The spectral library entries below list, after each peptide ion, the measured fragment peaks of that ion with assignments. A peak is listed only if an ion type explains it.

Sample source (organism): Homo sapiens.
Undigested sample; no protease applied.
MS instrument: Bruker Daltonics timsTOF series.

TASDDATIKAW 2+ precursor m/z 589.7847
404.220|26 y3
472.159|16 b5-18
618.361|9 y5
644.249|11 b7-18
757.325|7 b8-18
804.422|21 y7
886.418|9 b9-17
902.425|5 y8-17
919.448|7 y8
1006.473|100 y9
1077.514|12 y10
P(correct): 99%